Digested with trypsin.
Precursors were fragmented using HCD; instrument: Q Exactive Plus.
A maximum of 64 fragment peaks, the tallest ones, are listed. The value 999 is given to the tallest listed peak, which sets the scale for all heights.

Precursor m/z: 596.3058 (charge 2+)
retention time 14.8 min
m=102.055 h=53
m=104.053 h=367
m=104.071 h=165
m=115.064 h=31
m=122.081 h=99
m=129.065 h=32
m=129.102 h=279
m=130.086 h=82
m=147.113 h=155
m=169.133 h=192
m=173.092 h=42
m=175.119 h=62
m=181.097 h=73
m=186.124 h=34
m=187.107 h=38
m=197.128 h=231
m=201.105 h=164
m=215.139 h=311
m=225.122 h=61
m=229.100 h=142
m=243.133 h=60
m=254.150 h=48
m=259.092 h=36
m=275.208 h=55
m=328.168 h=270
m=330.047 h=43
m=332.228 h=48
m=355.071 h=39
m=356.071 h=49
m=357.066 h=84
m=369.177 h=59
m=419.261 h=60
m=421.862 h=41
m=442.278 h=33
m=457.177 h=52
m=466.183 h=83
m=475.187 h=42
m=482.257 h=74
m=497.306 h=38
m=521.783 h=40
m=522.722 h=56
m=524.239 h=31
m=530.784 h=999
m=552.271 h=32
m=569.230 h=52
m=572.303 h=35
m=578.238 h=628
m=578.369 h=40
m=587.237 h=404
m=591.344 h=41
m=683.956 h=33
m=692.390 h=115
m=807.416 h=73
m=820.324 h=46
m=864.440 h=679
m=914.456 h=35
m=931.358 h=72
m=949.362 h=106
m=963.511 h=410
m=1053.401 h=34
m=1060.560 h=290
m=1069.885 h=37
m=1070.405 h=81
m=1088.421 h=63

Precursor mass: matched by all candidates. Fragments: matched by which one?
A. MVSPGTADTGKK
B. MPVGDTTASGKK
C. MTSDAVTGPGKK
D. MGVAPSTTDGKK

B, namely MPVGDTTASGKK. b and y ions with a match: 5 for A, 14 for B, 5 for C and 5 for D.

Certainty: 99%
Fragment ions: {"y11(2+)": 530.78, "y9": 864.44, "y10": 963.51, "M immonium": 104.05, "y11": 1060.56, "y1-H2O": 129.10, "b3": 328.17, "int(PV)": 197.13, "int(PV-CO)": 169.13, "a2": 201.11, "y1": 147.11, "b2": 229.10, "y7": 692.39, "y1-NH3": 130.09, "y10(2+)": 482.26, "y8": 807.42, "y4": 419.26, "int(PVGD)": 369.18, "y2": 275.21, "int(PVG)": 254.15, "y3": 332.23, "int(TA)": 173.09, "y6": 591.34, "y11-H2O(2+)": 521.78, "int(GK)": 186.12}